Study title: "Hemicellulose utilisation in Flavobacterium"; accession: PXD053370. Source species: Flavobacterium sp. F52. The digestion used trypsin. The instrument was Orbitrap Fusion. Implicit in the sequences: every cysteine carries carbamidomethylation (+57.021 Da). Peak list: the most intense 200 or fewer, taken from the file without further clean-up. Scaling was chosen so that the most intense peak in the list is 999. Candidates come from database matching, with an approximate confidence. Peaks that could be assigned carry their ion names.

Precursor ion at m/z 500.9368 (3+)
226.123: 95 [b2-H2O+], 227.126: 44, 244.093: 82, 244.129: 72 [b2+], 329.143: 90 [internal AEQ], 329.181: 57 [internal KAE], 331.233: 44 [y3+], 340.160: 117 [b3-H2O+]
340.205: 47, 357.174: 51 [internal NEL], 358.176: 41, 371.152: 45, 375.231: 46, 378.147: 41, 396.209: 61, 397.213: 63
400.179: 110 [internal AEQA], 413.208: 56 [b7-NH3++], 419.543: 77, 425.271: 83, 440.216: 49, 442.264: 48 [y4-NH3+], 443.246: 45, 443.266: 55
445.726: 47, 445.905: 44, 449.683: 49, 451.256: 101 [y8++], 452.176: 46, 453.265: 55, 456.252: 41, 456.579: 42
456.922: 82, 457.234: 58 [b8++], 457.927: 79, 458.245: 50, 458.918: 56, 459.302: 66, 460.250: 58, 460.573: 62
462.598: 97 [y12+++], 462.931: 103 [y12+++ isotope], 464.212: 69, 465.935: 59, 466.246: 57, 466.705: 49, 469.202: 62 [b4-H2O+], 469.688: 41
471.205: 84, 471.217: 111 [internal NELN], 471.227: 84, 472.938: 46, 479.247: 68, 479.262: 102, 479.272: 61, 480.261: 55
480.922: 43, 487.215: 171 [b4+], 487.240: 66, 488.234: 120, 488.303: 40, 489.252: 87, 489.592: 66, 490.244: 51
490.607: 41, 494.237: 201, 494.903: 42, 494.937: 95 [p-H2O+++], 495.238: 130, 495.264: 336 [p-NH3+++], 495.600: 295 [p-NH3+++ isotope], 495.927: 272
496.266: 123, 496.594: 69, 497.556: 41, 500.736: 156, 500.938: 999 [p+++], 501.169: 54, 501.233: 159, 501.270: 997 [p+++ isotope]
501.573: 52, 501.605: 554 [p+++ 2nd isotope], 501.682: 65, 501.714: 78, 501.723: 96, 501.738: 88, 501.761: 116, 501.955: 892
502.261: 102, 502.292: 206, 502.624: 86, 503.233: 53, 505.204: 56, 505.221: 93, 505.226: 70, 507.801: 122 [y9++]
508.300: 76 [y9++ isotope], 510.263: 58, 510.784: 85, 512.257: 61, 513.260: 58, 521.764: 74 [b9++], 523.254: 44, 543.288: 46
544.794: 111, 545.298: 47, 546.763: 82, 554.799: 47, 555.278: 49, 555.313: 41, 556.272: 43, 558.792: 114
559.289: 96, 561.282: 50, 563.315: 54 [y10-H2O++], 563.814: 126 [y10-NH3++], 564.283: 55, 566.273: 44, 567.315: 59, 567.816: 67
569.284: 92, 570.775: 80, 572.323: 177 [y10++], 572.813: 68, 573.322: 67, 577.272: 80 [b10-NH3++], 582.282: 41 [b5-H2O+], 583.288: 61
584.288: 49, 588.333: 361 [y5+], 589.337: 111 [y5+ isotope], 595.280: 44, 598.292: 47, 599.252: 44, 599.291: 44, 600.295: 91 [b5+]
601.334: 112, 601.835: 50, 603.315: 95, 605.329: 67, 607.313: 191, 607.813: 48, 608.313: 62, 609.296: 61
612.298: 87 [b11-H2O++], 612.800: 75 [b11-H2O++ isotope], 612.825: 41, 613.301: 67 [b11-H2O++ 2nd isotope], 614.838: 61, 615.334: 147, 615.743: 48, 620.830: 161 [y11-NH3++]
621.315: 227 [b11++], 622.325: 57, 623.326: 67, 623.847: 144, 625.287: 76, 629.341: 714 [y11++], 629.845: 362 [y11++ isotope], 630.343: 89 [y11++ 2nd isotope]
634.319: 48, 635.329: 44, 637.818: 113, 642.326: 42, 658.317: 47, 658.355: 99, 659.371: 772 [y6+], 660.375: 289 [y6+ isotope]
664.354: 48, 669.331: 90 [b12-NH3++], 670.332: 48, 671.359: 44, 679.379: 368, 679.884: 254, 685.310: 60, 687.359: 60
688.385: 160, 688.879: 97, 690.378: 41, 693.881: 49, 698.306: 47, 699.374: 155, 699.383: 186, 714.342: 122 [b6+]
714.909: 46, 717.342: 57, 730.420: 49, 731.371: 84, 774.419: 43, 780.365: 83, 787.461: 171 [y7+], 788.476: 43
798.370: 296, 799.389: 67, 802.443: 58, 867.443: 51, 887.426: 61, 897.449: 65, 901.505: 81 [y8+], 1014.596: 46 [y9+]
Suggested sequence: DKNELNKAEQALK
Confidence: very strong, 99%
Elemental formula: C63H109N19O23
Intensity explained: 43%
Bond coverage: 11 of 12
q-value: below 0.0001
Precursor neutral mass: 1499.789 Da